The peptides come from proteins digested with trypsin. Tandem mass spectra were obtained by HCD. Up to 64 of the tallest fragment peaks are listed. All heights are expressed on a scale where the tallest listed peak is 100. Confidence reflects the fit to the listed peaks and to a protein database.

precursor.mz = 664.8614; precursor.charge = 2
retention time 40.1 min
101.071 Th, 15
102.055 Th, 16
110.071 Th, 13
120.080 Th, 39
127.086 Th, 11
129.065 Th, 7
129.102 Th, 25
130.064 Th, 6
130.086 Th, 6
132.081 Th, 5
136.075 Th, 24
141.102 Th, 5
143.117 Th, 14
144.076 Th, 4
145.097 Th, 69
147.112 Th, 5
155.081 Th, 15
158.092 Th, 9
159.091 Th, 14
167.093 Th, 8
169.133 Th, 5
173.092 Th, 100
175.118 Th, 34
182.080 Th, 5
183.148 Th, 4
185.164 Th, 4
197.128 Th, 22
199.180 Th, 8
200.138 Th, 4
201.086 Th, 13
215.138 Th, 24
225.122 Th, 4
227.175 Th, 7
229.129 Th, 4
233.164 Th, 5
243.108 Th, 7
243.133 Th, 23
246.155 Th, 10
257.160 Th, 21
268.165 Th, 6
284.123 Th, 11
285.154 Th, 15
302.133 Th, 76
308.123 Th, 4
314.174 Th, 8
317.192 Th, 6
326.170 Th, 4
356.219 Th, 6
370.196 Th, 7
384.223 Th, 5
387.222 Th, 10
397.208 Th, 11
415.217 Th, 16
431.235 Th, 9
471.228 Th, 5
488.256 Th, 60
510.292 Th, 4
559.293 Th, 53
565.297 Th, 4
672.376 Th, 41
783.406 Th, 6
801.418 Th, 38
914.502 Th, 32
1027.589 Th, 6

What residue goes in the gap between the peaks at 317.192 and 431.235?
The peaks are 114.043 apart, matching asparagine (N) with residue mass 114.043.

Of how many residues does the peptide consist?
The peptide is 13 residues long.

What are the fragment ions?
y1 +R = 175.118, y2 +A = 246.155, y3 +A = 317.192, y4 +N = 431.235, y5 +G = 488.256, y6 +A = 559.293, y7 +L = 672.376, y8 +E = 801.418, y9 +L = 914.502, y10 +I = 1027.589, b2 +TA = 173.092, b3 +E = 302.133, b4 +I = 415.217, y1-NH3 = 158.092, y2-NH3 = 229.129, y5-NH3 = 471.228, y8-H2O = 783.406, b2-H2O = 155.081, b3-H2O = 284.123, b4-H2O = 397.208, b5-H2O = 510.292, a2 = 145.097, a4 = 387.222, int. AG-CO = 101.071, int. AG = 129.065, int. IL-CO = 199.180, int. AE = 201.086, int. EI-CO = 215.138, int. EI-H2O = 225.122, int. IL = 227.175, int. AGN = 243.108, int. EI = 243.133, int. EIL = 356.219, imm E = 102.055

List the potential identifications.
TAEILELAGNAAR (confidence 0.99)

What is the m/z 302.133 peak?
That peak, m/z 302.133, is b3: the first 3 residues (TAE), charge 1+.